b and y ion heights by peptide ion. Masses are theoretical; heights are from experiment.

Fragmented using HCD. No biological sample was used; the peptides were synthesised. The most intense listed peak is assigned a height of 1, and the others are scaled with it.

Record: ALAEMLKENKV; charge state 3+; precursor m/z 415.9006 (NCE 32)
118.086; 0.55 "y1" | 185.128; 1.00 "b2" | 246.181; 0.35 "y2" | 360.224; 0.35 "y3" | 431.247; 0.39 "y7^2" |
489.267; 0.33 "y4" | 495.768; 0.20 "y8^2" | 531.287; 0.62 "y9^2" | 617.362; 0.78 "y5" | 730.446; 0.88 "y6" |
861.486; 0.66 "y7" | 990.529; 0.12 "y8"

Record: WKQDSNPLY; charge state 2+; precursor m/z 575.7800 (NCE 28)
182.081; 0.24 "y1" | 295.165; 0.06 "y2" | 315.182; 0.05 "b2" | 380.175; 0.19 "b6^2" | 392.218; 0.27 "y3" |
428.701; 0.70 "b7^2" | 443.240; 0.04 "b3" | 485.243; 0.07 "b8^2" | 506.261; 0.02 "y4" | 558.267; 0.05 "b4" |
645.299; 0.03 "b5" | 759.342; 1.00 "b6" | 836.378; 0.02 "y7" | 856.395; 0.05 "b7" | 964.473; 0.04 "y8" |
969.479; 0.18 "b8"

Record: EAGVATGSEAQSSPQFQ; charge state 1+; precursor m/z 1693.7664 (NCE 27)
294.145; 0.05 "y2" | 519.256; 1.00 "y4" | 529.262; 0.04 "b6" | 606.288; 0.26 "y5" | 673.315; 0.08 "b8" |
693.320; 0.07 "y6" | 802.358; 0.11 "b9" | 821.379; 0.22 "y7" | 873.395; 0.14 "b10" | 892.416; 0.22 "y8" |
1001.453; 0.33 "b11" | 1021.458; 0.03 "y9" | 1088.485; 0.17 "b12" | 1108.491; 0.04 "y10" | 1165.512; 0.14 "y11" |
1175.517; 0.41 "b13" | 1266.560; 0.11 "y12" | 1337.597; 0.14 "y13" | 1400.629; 0.10 "b15" | 1493.687; 0.09 "y15" |
1547.697; 0.19 "b16"

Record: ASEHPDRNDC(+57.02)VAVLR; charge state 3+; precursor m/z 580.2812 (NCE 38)
159.076; 0.03 "b2" | 175.119; 0.18 "y1" | 288.119; 0.01 "b3" | 288.203; 0.03 "y2" | 387.271; 0.03 "y3" |
397.183; 0.07 "b7^2" | 425.178; 0.04 "b4" | 458.309; 0.10 "y4" | 511.718; 0.02 "b9^2" | 551.793; 0.17 "y9^2" |
557.377; 0.05 "y5" | 591.733; 0.02 "b10^2" | 609.306; 0.04 "y10^2" | 641.267; 0.02 "b11^2" | 657.833; 1.00 "y11^2" |
676.786; 0.02 "b12^2" | 717.408; 0.12 "y6" | 726.362; 0.14 "y12^2" | 782.862; 0.01 "b14^2" | 790.884; 0.03 "y13^2" |
832.435; 0.03 "y7" | 834.400; 0.03 "y14^2" | 946.477; 0.04 "y8" | 1022.429; 0.01 "b9" | 1352.565; 0.01 "b12"

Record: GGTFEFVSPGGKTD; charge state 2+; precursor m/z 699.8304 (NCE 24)
115.050; 0.01 "b2" | 134.045; 0.01 "y1" | 216.098; 0.09 "b3" | 235.092; 0.15 "y2" | 363.166; 0.06 "b4" |
420.209; 0.04 "y4" | 454.230; 0.01 "y9^2" | 477.230; 0.05 "y5" | 492.209; 0.14 "b5" | 574.283; 0.95 "y6" |
582.788; 0.01 "b12^2" | 592.285; 0.07 "y11^2" | 633.312; 0.07 "b13^2" | 639.277; 0.15 "b6" | 642.809; 0.03 "y12^2" |
661.315; 1.00 "y7" | 671.320; 0.01 "y13^2" | 738.346; 0.20 "b7" | 760.384; 0.32 "y8" | 825.378; 0.17 "b8" |
907.452; 0.36 "y9" | 922.430; 0.01 "b9" | 979.452; 0.01 "b10" | 1036.495; 0.21 "y10" | 1164.568; 0.03 "b12" |
1183.563; 0.04 "y11"

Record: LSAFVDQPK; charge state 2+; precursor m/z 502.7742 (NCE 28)
147.113; 0.22 "y1" | 201.123; 0.64 "b2" | 244.166; 0.45 "y2" | 272.160; 0.12 "b3" | 367.198; 0.08 "y6^2" |
372.224; 0.05 "y3" | 402.716; 0.12 "y7^2" | 419.229; 0.07 "b4" | 446.232; 0.05 "y8^2" | 487.251; 0.34 "y4" |
518.297; 0.03 "b5" | 586.320; 0.57 "y5" | 633.324; 0.07 "b6" | 733.388; 0.68 "y6" | 804.425; 1.00 "y7" |
891.457; 0.67 "y8"

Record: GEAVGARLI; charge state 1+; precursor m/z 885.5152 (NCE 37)
187.071; 0.46 "b2" | 245.186; 0.06 "y2" | 258.108; 1.00 "b3" | 357.177; 0.13 "b4" | 401.287; 0.07 "y3" |
414.198; 0.06 "b5" | 472.324; 0.05 "y4" | 485.235; 0.08 "b6" | 529.346; 0.06 "y5" | 628.414; 0.05 "y6" |
641.337; 0.34 "b7" | 699.451; 0.42 "y7" | 754.421; 0.08 "b8"

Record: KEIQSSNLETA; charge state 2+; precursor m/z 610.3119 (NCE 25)
191.103; 0.69 "y2" | 320.145; 0.06 "y3" | 371.229; 0.07 "b3" | 394.201; 0.02 "b7^2" | 450.743; 0.11 "b8^2" |
499.287; 0.11 "b4" | 515.264; 0.13 "b9^2" | 565.788; 0.38 "b10^2" | 586.320; 0.05 "b5" | 673.352; 0.03 "b6" |
787.394; 0.20 "b7" | 849.395; 0.03 "y8" | 900.479; 0.37 "b8" | 962.479; 0.02 "y9" | 1029.521; 1.00 "b9" |
1130.569; 0.03 "b10"

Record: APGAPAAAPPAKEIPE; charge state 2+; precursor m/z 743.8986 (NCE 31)
148.060; 0.03 "y1" | 169.097; 0.06 "b2" | 226.119; 0.22 "b3" | 245.113; 1.00 "y2" | 297.156; 0.36 "b4" |
358.197; 0.05 "y3" | 394.208; 0.03 "b5" | 440.742; 0.01 "y8^2" | 465.246; 0.08 "b6" | 500.782; 0.02 "b12^2" |
536.283; 0.14 "b7" | 565.304; 0.29 "b13^2" | 595.824; 0.04 "y12^2" | 607.320; 0.25 "b8" | 615.335; 0.01 "y5" |
621.846; 0.12 "b14^2" | 631.343; 0.01 "y13^2" | 670.372; 0.02 "b15^2" | 704.373; 0.03 "b9" | 783.425; 0.02 "y7" |
801.425; 0.01 "b10" | 872.462; 0.08 "b11" | 880.477; 0.30 "y8" | 951.515; 0.04 "y9" | 1000.557; 0.02 "b12" |
1022.552; 0.02 "y10" | 1093.589; 0.02 "y11" | 1129.600; 0.05 "b13" | 1190.642; 0.16 "y12" | 1242.684; 0.27 "b14" |
1318.700; 0.02 "y14"

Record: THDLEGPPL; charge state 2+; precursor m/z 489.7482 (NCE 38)
132.102; 0.01 "y1" | 229.155; 1.00 "y2" | 239.114; 0.49 "b2" | 298.637; 0.01 "b5^2" | 326.207; 0.18 "y3" |
327.148; 0.02 "b6^2" | 354.141; 0.63 "b3" | 375.674; 0.01 "b7^2" | 383.229; 0.01 "y4" | 439.224; 0.09 "y8^2" |
467.225; 0.20 "b4" | 596.267; 0.06 "b5" | 653.289; 0.99 "b6" | 750.342; 0.05 "b7"